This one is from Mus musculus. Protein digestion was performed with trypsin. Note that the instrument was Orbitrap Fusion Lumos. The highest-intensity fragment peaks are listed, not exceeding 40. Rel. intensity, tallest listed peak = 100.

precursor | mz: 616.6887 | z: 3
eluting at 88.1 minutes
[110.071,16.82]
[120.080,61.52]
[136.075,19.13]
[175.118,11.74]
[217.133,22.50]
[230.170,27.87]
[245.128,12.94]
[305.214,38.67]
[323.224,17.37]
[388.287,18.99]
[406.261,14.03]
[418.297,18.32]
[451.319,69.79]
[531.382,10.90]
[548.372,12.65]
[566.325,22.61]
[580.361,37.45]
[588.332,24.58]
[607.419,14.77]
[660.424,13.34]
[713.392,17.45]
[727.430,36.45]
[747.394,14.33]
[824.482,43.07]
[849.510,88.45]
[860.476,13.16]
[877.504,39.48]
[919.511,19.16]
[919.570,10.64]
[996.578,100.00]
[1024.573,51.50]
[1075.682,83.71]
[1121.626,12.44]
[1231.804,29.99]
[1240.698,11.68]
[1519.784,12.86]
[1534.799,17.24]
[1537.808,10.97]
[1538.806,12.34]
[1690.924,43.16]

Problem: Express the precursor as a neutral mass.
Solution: It is 1847.044 Da, since (m/z − 1.00728) × 3 gives that value.

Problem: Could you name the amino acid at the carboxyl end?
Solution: The residue is lysine (K).

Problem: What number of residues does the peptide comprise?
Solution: 10 residues in total.

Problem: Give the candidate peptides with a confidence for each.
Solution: {"(tmtpro)-RDTSLFPFEK(tmtpro)": "confident"}

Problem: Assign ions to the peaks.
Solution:
120.080 → imm. F
305.214 → cleaved tag
451.319 → y1+
580.361 → y2+
727.430 → y3+
747.394 → b4-NH3+
824.482 → y4+
849.510 → a5+
860.476 → b5-NH3+
877.504 → b5+
996.578 → a6+
1024.573 → b6+
1121.626 → b7+

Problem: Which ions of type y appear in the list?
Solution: y1, y2, y3 and y4.

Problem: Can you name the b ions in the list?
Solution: b5, b6 and b7.

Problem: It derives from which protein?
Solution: Large ribosomal subunit protein mL40 (Mrpl40, Q9Z2Q5), residues 164 to 173.

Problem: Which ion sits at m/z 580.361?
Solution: That peak, m/z 580.361, is y2+: the last 2 residues (EK), charge 1+.